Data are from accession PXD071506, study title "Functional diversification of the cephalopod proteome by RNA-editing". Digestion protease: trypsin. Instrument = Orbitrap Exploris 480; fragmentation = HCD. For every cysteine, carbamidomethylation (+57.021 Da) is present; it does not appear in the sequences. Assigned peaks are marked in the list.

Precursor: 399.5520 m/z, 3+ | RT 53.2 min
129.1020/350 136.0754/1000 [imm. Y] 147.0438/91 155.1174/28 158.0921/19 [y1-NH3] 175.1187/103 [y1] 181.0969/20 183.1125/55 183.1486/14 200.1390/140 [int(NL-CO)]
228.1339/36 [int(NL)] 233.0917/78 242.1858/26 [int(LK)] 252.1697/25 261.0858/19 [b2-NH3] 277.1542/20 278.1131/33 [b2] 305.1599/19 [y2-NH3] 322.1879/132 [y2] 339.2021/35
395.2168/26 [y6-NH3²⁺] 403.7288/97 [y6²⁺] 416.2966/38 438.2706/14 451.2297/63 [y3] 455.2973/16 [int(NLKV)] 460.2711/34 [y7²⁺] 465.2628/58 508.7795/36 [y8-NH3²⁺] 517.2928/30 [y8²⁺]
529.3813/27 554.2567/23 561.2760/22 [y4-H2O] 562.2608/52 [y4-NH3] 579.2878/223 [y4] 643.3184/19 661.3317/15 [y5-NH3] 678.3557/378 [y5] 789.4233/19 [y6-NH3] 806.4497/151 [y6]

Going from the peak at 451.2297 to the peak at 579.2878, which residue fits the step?
That is a gap of 128.0581, so it matches glutamine (Q) (residue mass 128.0586).

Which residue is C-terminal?
R, arginine.

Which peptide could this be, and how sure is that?
YNLKVQEFR, probability 99%

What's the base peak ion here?
mz=136.0754; ion=imm. Y; description=the immonium ion of tyrosine

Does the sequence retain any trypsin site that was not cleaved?
The peptide has 1, after K4.